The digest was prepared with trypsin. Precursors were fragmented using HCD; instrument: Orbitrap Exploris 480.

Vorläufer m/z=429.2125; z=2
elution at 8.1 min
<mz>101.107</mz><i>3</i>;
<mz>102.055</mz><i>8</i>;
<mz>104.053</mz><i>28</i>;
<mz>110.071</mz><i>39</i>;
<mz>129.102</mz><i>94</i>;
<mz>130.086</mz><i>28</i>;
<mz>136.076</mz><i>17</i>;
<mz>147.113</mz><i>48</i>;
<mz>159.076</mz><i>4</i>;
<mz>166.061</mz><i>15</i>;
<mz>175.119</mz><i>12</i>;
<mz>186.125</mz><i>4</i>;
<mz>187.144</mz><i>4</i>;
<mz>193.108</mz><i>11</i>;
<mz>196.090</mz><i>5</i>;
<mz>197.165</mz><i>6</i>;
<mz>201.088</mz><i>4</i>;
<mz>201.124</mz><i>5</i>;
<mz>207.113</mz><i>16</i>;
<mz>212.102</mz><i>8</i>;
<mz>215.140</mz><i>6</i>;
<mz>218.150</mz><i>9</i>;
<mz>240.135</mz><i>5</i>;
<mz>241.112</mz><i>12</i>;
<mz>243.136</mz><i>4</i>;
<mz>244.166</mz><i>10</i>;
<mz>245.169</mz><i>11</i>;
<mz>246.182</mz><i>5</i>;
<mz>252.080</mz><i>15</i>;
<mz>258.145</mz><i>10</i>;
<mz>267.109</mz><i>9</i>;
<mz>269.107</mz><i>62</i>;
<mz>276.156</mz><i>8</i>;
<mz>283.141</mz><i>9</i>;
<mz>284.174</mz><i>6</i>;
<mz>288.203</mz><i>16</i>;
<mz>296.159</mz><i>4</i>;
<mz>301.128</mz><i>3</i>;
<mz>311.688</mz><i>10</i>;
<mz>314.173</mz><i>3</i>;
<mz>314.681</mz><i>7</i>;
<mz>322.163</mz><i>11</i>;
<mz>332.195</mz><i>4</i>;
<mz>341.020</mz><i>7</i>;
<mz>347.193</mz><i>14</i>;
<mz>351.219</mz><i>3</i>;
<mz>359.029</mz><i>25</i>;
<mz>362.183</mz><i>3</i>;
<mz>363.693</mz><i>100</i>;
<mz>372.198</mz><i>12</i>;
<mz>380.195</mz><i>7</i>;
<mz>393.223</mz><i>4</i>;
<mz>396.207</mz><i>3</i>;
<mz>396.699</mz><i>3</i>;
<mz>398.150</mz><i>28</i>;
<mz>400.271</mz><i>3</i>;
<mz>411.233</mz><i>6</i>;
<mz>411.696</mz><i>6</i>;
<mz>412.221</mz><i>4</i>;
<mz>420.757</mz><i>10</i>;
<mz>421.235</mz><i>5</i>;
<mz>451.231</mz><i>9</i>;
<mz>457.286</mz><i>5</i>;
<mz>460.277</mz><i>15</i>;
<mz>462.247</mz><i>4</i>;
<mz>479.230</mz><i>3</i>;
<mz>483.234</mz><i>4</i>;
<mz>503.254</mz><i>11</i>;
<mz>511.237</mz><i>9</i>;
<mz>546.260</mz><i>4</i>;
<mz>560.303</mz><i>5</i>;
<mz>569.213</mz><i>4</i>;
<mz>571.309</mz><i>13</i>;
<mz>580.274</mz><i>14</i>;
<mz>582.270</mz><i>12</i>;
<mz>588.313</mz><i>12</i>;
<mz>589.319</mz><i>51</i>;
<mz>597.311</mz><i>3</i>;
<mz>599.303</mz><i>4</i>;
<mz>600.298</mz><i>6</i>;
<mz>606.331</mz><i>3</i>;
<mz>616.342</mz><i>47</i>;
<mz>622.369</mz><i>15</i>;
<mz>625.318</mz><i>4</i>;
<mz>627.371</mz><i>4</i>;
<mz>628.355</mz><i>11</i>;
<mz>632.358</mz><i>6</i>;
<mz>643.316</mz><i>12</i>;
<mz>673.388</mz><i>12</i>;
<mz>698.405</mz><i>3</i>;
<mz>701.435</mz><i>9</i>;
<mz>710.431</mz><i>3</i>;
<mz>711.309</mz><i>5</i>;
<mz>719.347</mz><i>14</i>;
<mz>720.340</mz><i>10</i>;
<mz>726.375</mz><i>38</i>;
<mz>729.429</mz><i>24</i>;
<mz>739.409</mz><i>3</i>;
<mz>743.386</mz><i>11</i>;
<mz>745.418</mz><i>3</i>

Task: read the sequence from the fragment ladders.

The neutral mass is 856.410 Da for the 2+ precursor at m/z 429.2125.

y ladder (C-terminus first), start = water + proton (19.018):
y1 147.113: +128.095 = K
y2 276.156: +129.043 = E
y3 347.193: +71.037 = A
y4 460.277: +113.084 = L/I
y5 589.319: +129.042 = E
y6 726.375: +137.056 = H
From the last y ion to the intact peptide (MH+): 131.04 = M

b ions, from the N-terminus, starting at a proton (1.007):
b2 269.107: +268.100 = maybe H + M; order not shown
b3 398.150: +129.043 = E
b4 511.237: +113.087 = L/I
b5 582.270: +71.033 = A
b6 711.309: +129.039 = E
The whole peptide (MH+ - H2O) lies 128.10 above the last b ion, matching K

Record: peptide MHEIAEK, matched; mass 856.411 Da, calculated. The ladders do not distinguish L from I.

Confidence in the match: very strong, 99%
Annotation:
101.107 imm K
102.055 imm E
104.053 imm M
110.071 imm H
129.102 y1-H2O
130.086 y1-NH3
147.113 y1
201.088 AE internal
215.140 EI-CO internal
241.112 a2
243.136 EI internal
258.145 y2-H2O
267.109 HE internal
269.107 b2
276.156 y2
296.159 EIA-H2O internal
314.173 EIA internal
347.193 y3
362.183 HEI-H2O internal
363.693 y6(2+)
380.195 HEI internal
398.150 b3
451.231 HEIA internal
460.277 y4
511.237 b4
571.309 y5-H2O
582.270 b5
589.319 y5
711.309 b6
726.375 y6